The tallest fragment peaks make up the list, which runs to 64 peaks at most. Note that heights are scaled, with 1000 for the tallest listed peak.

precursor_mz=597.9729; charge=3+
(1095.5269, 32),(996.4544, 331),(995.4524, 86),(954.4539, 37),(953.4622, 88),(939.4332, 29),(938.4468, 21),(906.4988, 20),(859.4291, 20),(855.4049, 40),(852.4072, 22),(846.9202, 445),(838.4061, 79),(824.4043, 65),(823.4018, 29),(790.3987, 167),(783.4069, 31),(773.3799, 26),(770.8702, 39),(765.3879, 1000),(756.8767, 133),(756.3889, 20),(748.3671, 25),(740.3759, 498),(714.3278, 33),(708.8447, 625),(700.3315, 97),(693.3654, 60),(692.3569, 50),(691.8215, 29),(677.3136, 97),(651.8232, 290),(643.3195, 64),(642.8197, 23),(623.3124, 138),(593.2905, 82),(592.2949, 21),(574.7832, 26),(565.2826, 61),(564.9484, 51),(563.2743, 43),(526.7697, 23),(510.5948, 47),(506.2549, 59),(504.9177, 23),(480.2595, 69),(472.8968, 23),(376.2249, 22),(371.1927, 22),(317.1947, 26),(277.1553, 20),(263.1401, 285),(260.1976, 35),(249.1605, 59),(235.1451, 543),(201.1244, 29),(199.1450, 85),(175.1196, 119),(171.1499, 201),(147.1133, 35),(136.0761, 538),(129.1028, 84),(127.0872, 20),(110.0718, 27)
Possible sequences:
#1 VYLNGPHRDPYYAAR (99%)
Mods: none; Monoisotopic mass: 1790.8853 Da; Precursor error: +6.5 ppm; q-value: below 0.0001; Observed mass: 1790.897 Da; Order taken from the database: none
Labelled peaks: 765.3879 -> y13^2, 708.8447 -> y12^2, 235.1451 -> a2, 136.0761 -> imm. Y, 740.3759 -> y6, 846.9202 -> y14^2, 651.8232 -> y11^2, 263.1401 -> b2, 623.3124 -> y10^2, 756.8767 -> y13-NH3^2, 175.1196 -> y1, 700.3315 -> y12-NH3^2, 838.4061 -> y14-NH3^2, 480.2595 -> y4, 643.3195 -> y5, 565.2826 -> y14^3 isotope, 249.1605 -> int. YL-CO, 506.2549 -> y8^2, 564.9484 -> y14^3, 510.5948 -> y13^3, 855.4049 -> y7, 110.0718 -> imm. H, 574.7832 -> y9^2, 317.1947 -> y3, 472.8968 -> y12^3, 526.7697 -> b9^2, 642.8197 -> y11-H2O^2, 376.2249 -> b3, 592.2949 -> parent-NH3^3, 277.1553 -> int. YL, 756.3889 -> y13-H2O^2
Likely co-fragmented peptide: VVGDMVTTSER, charge 2, m/z 597.30; its peaks: 199.1450 -> b2, 371.1927 -> b4, 593.2905 -> y5, 692.3569 -> y6, 823.4018 -> y7, 995.4524 -> y9

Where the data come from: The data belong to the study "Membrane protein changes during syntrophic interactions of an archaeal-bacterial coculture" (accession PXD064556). Species in the dataset: Nitratidesulfovibrio vulgaris str. Hildenborough and Methanococcus maripaludis S2. Sample details: material: whole cells; medium: CCMA medium, anaerobic, 37 °C; time: stationary phase. Proteolytic enzyme: trypsin. The mass spectrometer used was Orbitrap Exploris 480, with HCD as the fragmentation method.